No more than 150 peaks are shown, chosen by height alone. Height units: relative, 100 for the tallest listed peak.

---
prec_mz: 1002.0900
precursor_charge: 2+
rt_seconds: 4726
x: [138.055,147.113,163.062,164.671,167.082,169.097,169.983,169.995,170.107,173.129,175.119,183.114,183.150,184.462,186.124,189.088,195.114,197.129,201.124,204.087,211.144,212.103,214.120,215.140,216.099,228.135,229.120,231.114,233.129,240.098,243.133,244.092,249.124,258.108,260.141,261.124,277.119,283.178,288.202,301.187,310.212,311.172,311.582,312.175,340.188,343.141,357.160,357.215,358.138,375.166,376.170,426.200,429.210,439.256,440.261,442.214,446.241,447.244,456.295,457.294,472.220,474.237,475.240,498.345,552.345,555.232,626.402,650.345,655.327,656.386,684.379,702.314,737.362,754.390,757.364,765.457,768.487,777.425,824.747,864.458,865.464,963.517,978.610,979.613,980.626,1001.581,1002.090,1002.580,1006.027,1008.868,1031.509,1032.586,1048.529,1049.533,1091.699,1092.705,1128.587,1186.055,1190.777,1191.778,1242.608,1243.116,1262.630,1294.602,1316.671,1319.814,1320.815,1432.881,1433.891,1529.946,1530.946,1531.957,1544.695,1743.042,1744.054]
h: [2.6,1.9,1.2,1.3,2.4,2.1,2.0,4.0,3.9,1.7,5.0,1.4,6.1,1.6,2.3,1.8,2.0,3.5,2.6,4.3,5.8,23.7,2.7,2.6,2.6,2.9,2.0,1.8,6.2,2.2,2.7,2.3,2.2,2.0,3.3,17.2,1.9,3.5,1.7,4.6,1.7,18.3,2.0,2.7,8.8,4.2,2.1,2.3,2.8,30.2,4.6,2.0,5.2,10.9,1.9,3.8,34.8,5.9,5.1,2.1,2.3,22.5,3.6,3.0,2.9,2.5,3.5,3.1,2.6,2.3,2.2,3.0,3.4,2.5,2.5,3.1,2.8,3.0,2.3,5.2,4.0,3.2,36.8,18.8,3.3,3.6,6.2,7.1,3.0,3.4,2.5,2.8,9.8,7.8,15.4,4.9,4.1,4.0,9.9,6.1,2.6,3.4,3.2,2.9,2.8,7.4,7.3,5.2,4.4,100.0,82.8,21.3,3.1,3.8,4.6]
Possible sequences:
#1 YPNVPIEVLPLAAQPLLR, 0.99
PTMs: none | Monoisotopic mass: 2002.1615 Da | Precursor error: +2.0 ppm | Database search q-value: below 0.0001 | Neutral mass: 2002.165 Da | Residues whose order the peaks leave open: Y1-P2, P10-L11, P15-L16
Identified fragments:
  175.12 y1
  183.15 int PI-CO
  186.12 int NV-CO
  197.13 int VP
  201.12 int EV-CO
  211.14 int PI
  212.10 int PN
  214.12 int NV
  215.14 int IE-CO
  229.12 int EV
  233.13 a2
  243.13 int IE
  261.12 b2
  288.20 y2
  310.21 int VPI
  311.17 int PNV
  312.18 int PNV isotope
  340.19 int PIE
  357.16 b3-H2O
  358.14 b3-NH3
  375.17 b3
  376.17 b3 isotope
  439.26 int VPIE
  440.26 int VPIE isotope
  446.24 a4
  447.24 a4 isotope
  474.24 b4
  475.24 b4 isotope
  498.35 y4
  552.35 int PIEVL
  626.40 y5
  684.38 b6
  768.49 y7
  978.61 y9
  979.61 y9 isotope
  1002.09 precursor^2
  1091.70 y10
  1092.71 y10 isotope
  1190.78 y11
  1191.78 y11 isotope
  1319.81 y12
  1320.82 y12 isotope
  1432.88 y13
  1433.89 y13 isotope
  1529.95 y14
  1530.95 y14 isotope
  1531.96 y14 2nd isotope
  1743.04 y16
  1744.05 y16 isotope

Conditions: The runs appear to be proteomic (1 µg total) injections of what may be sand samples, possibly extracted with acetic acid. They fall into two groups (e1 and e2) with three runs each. Proteins were subjected to digestion with trypsin. The fragments were produced by HCD.